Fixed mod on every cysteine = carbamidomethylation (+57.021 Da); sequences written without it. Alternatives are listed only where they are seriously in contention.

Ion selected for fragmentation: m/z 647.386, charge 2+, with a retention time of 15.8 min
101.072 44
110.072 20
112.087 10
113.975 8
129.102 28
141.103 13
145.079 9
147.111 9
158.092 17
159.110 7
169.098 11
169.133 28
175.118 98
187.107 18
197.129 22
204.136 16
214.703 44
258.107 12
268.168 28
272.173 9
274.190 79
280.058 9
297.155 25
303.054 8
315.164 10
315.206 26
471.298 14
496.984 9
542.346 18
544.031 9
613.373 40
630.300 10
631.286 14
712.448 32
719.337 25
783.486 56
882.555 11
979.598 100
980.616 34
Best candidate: VSQPVAVAAPAKR
Estimated probability: 99%
Modifications: none
Elemental formula: C57H100N18O16
Calculated monoisotopic mass: 1292.7565 Da
Intensity explained: 57%
Cleavages seen: 9 of 12
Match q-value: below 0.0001
Protein match: Serine/threonine-protein kinase PknF (pknF, P9WI75)
Taxon: Mycobacterium tuberculosis
Observed mass: 1292.757 Da
Order not fixed by the main ion series: V1-S2, P10-K12
Ions assigned: y1 at 175.118, y4 at 471.298, y5 at 542.346, y6 at 613.373, y7 at 712.448, y8 at 783.486, y9 at 882.555, y10 at 979.598, b2 at 187.107, b3 at 315.164, y1-NH3 at 158.092, b2-H2O at 169.098, b3-H2O at 297.155, a2 at 159.110, internal PV-CO at 169.133, internal PV at 197.129, immonium Q at 101.072, immonium R-NH3 at 112.087

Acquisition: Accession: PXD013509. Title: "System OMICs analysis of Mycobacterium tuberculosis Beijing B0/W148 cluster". Sample from Mycobacterium tuberculosis. The sample: material: cells; medium: Middlebrook 7H9 with OADC; extract: whole-cell lysate, in-gel trypsin digest. Digestion protease: trypsin. Instrument | Q Exactive.